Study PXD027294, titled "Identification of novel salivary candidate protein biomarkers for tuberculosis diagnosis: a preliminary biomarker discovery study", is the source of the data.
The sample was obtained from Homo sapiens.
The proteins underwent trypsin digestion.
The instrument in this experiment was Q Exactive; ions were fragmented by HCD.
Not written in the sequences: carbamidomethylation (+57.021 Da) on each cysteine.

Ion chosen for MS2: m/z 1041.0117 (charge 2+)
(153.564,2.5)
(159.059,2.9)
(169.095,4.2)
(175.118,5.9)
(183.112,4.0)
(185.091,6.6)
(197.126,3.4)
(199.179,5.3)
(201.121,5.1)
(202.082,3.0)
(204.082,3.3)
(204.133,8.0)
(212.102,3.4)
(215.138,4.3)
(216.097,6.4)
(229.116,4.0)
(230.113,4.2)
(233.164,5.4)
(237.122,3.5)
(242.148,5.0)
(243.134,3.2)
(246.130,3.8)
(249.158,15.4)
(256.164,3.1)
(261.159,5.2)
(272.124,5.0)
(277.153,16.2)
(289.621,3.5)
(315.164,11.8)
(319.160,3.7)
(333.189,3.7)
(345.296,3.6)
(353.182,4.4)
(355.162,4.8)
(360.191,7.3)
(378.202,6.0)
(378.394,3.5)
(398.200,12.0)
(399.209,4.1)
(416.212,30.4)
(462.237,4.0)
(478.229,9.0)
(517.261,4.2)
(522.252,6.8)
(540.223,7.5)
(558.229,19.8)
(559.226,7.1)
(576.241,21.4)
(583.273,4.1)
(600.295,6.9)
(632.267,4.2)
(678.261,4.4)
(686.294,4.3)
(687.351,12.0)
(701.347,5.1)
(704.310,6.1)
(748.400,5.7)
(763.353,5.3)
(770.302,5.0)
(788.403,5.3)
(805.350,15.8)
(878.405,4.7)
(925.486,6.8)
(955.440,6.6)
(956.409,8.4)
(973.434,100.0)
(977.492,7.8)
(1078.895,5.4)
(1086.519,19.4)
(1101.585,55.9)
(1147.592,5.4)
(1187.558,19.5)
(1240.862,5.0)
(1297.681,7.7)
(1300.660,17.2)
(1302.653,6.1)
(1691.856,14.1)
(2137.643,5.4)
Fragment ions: 204.133: y(2); 319.160: y(3); 416.212: y(4); 576.241: y(5); 704.310: y(6); 805.350: y(7); 973.434: y(9); 1086.519: y(10); 1187.558: y(11); 1300.660: y(12); 277.153: b(2); 378.202: b(3); 398.200: y(4)-H2O; 558.229: y(5)-H2O; 686.294: y(6)-H2O; 956.409: y(9)-NH3; 360.191: b(3)-H2O; 763.353: b(7)-H2O; 977.492: b(9)-H2O; 249.158: a(2); 169.095: internal PA; 197.126: internal LT-H2O; 212.102: internal TQ-H2O; 215.138: internal LT; 216.097: internal SQ; 230.113: internal TQ; 242.148: internal QL
Call: LYTTSSQLTLPATQCPDGK (99%)
Molecular formula: C89H145N23O32S; Calculated mass: 2080.0147 Da; Matched intensity: 54%; Bonds covered: 12 of 18; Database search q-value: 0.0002; Measured neutral mass: 2080.009 Da; Order taken from the database: L1-Y2, T4-Q7, P11-A12, G18-K19